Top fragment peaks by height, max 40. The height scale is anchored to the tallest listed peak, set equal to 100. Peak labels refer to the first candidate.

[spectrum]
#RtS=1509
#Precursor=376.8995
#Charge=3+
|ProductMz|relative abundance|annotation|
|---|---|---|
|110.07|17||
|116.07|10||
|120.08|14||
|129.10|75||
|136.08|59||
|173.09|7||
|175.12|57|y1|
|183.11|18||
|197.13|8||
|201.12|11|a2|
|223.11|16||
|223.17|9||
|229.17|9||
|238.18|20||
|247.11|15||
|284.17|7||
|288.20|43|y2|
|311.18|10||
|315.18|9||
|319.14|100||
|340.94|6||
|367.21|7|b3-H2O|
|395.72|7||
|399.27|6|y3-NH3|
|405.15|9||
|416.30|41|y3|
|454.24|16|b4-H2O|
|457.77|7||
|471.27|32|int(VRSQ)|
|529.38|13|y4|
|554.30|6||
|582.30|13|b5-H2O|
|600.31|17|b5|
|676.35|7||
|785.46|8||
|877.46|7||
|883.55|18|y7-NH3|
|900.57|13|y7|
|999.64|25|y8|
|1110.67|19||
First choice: EVRSQLKLR
ID confidence: 0.99
Other candidates: none in contention
PTMs: none | Formula: C48H89N17O14 | Calculated monoisotopic mass: 1127.6775 Da | Explained intensity: 40% | Bonds covered: 6 of 8 | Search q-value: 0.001 | Organism: Homo sapiens | Residues whose order the peaks leave open: R3-Q5

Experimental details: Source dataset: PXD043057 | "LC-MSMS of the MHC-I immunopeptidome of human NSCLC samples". Sample: Homo sapiens. Sample conditions: material: lung tumor tissue; clinical group: non-small cell lung carcinoma; extract: MHC class I immunoprecipitation (W6/32), eluted peptides. Take into account that no protease digestion was applied to these peptides. Spectra were acquired on orbitrap.